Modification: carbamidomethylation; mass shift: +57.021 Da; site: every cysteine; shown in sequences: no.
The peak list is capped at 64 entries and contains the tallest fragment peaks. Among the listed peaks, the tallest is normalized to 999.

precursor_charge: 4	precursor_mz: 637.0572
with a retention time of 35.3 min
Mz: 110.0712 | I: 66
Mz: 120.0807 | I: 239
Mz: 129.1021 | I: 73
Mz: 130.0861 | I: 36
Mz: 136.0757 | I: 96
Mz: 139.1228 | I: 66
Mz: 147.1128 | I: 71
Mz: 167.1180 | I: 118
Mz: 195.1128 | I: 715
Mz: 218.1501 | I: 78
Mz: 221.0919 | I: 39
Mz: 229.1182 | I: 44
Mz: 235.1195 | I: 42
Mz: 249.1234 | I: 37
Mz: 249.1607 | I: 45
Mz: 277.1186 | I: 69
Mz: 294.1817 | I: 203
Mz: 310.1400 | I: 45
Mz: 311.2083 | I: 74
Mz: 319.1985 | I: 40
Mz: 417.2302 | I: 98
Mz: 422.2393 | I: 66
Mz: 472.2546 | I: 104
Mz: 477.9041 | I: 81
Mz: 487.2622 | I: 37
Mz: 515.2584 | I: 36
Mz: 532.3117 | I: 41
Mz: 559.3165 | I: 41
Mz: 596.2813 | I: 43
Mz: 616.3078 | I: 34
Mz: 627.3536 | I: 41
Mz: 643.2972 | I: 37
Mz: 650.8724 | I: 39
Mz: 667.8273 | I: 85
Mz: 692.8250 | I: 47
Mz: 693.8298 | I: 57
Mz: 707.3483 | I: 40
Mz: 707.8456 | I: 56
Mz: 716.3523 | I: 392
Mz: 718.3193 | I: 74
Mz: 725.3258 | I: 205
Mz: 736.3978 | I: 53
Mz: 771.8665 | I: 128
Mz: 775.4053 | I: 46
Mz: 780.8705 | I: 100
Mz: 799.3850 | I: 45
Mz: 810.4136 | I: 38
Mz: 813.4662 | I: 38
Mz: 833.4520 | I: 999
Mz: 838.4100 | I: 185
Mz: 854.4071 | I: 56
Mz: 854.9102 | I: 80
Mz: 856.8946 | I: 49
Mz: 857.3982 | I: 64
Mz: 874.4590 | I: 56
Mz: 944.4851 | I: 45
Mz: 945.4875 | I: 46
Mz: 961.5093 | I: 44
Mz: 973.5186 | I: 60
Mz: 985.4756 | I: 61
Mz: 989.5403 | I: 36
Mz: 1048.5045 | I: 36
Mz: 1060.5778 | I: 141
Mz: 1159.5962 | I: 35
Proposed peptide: HPDVFELFEPTEDEKKEQEAK, 99%
Mods: none
Formula: C113H169N27O40
Explained intensity: 34%
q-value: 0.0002
From protein: Succinate--CoA ligase [ADP-forming] subunit beta (sucC, A0A1P8JJ18)
Position in protein: 219-239
Observed mass: 2544.200 Da
Residues the ladder does not order: H1-P2, D3-F5, T11-E19
Peak annotations:
716.3523  y12^2+
120.0807  Imm-F
725.3258  b6
838.4100  b7
771.8665  y13-18^2+
780.8705  y13^2+
667.8273  y11^2+
477.9041  y12^3+
854.9102  y14^2+ isotope
218.1501  y2
129.1021  y1-18
147.1128  y1
110.0712  Imm-H
985.4756  b8
854.4071  y14^2+
707.8456  y12-17^2+
596.2813  b5
235.1195  b2
707.3483  y12-18^2+
810.4136  a7
130.0861  y1-17

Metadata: This sample is of Prevotella intermedia ATCC 25611 = DSM 20706 origin. Conditions of this sample: strain: ATCC 25611. Digest: trypsin. For these measurements the instrument was Orbitrap Fusion Lumos.